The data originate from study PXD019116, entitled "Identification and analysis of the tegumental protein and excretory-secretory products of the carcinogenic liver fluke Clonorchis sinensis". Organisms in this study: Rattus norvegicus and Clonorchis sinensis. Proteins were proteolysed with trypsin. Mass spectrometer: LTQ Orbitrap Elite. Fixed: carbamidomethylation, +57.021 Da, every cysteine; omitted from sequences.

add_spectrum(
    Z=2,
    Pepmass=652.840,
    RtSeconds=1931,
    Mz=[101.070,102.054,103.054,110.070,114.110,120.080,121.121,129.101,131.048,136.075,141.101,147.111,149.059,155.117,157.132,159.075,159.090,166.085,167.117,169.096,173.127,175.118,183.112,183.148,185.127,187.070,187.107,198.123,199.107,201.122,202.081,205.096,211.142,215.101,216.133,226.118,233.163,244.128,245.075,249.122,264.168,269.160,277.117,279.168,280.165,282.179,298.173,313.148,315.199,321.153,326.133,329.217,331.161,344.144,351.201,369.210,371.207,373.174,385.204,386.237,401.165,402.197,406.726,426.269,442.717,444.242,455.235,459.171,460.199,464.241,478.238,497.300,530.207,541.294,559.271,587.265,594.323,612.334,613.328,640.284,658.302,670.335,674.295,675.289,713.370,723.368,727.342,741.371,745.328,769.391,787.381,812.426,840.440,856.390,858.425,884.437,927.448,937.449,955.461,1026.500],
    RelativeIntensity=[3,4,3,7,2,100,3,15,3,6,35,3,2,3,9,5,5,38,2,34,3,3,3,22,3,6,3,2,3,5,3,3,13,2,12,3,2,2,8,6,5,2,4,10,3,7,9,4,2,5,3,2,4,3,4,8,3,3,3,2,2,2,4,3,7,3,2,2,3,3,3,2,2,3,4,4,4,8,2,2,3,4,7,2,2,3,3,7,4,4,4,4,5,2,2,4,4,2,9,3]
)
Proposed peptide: APLSKDEVDALF, firm, 99%
PTMs: none | Molecular formula: C59H93N13O20 | Share of listed intensity explained: 70% | Bond coverage: 10 of 11 | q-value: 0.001 | Protein match: Myoglobin (CSKR_112293, Q8T6J8) | Species: Clonorchis sinensis | Precursor neutral mass: 1303.665 Da | Stretches of unproven order: A1-P2
Peaks accounted for: y1 at 166.085 | y2 at 279.168 | b2 at 169.096 | b3 at 282.179 | b4 at 369.210 | b5 at 497.300 | b6 at 612.334 | b7 at 741.371 | b8 at 840.440 | b9 at 955.461 | b9++ at 478.238 | b10 at 1026.500 | b3-H2O at 264.168 | b4-H2O at 351.201 | b6-H2O at 594.323 | b7-H2O at 723.368 | b9-H2O at 937.449 | a2 at 141.101 | int. AL-CO at 157.132 | int. DA-CO at 159.075 | int. LS-CO at 173.127 | int. LS-H2O at 183.112 | int. PL-CO at 183.148 | int. AL at 185.127 | int. DA at 187.070 | int. VD-CO at 187.107 | int. SK-H2O at 198.123 | int. LS at 201.122 | int. PL at 211.142 | int. VD at 215.101 | int. SK at 216.133 | int. KD at 244.128 | int. DE at 245.075 | int. PLS-H2O at 280.165 | int. PLS at 298.173 | int. SKD-H2O at 313.148 | int. DEV-H2O at 326.133 | int. LSK at 329.217 | int. SKD at 331.161 | int. DEV at 344.144 | int. PLSK at 426.269 | int. LSKD at 444.242 | int. DEVD at 459.171 | int. SKDE at 460.199 | int. PLSKD at 541.294 | int. PLSKDE at 670.335 | immonium E at 102.054 | immonium F at 120.080